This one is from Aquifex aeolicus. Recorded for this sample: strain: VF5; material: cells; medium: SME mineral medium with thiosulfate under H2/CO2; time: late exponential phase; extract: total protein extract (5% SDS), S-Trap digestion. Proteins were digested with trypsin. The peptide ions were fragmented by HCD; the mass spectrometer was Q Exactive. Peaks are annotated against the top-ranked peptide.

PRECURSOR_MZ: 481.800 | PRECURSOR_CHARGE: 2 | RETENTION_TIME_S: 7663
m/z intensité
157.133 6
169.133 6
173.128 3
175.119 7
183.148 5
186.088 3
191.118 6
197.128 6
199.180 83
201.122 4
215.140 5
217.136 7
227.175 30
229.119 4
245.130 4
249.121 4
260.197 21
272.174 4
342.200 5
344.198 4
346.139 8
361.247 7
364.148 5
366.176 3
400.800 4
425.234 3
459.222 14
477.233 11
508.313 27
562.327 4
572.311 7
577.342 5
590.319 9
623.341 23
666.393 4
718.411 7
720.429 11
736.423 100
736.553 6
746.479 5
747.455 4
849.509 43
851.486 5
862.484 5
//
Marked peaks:
260.197	y2
361.247	y3
508.313	y4
623.341	y5
736.423	y6
849.509	y7
227.175	b2
718.411	y6-H2O
199.180	a2
197.128	internal-TL-H2O
201.122	internal-LD-CO
215.140	internal-TL
229.119	internal-LD
342.200	internal-LLD
346.139	internal-DFT-H2O
364.148	internal-DFT
477.233	internal-LDFT
What it could be:
1. ILLDFTLK (confidence 0.99)
PTMs: none; Bond coverage: 6 of 7; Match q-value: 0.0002; Protein: Uncharacterized protein aq_1917 (aq_1917, O67748); Observed mass: 961.585 Da